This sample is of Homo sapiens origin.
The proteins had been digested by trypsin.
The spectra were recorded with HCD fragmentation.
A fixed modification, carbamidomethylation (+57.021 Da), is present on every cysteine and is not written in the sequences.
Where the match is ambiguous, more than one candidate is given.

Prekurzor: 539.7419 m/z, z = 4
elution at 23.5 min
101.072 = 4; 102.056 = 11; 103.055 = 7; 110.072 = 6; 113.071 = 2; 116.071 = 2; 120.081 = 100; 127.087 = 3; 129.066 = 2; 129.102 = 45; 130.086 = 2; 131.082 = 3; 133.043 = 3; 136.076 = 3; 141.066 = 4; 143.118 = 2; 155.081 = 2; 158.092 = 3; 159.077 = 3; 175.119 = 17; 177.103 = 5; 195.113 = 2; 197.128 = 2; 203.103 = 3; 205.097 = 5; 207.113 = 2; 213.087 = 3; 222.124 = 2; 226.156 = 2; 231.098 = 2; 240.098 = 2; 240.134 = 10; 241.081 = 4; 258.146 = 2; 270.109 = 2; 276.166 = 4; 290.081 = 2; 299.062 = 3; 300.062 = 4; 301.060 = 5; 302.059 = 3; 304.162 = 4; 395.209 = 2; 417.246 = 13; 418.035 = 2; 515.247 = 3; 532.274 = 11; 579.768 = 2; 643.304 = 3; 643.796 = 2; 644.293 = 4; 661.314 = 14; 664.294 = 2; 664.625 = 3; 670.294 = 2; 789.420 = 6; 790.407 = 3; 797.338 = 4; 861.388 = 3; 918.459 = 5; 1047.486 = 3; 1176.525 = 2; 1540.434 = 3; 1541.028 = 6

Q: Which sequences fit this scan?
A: FGTEKCEQEEEKEDLER
Confidence: very high
Alternative assignments: nothing close

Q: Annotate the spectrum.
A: 175.119 y(1) +R, 304.162 y(2) +E, 417.246 y(3) +L, 532.274 y(4) +D, 661.314 y(5) +E, 789.420 y(6) +K, 395.209 y(6)^2, 918.459 y(7) +E, 1047.486 y(8) +E, 1176.525 y(9) +E, 797.338 y(12)^2 +CEQ, 861.388 y(13)^2 +K, 670.294 y(16)^3 +GTE, 205.097 b(2) +FG, 158.092 y(1)-NH3, 515.247 y(4)-NH3, 643.304 y(5)-H2O, 644.293 y(5)-NH3, 579.768 y(9)-H2O^2, 643.796 y(10)-H2O^2, 177.103 a(2), 131.082 int(GT-CO), 141.066 int(GT-H2O), 159.077 int(GT), 203.103 int(TE-CO), 213.087 int(TE-H2O), 231.098 int(TE), 240.134 int(EK-H2O), 258.146 int(EK), 290.081 int(CE), 101.072 Imm-Q, 102.056 Imm-E, 120.081 Imm-F, 133.043 Imm-C(cam)

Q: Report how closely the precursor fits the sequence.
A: From the calculated m/z, 539.7417, an error of +0.4 ppm follows.

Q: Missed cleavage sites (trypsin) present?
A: Yes, 2: after K5 and K12.

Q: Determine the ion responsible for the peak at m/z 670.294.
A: The signal at m/z 670.294 corresponds to y(16)^3, namely the last 16 residues (GTEKCEQEEEKEDLER), charge 3+.

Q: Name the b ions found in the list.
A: b2.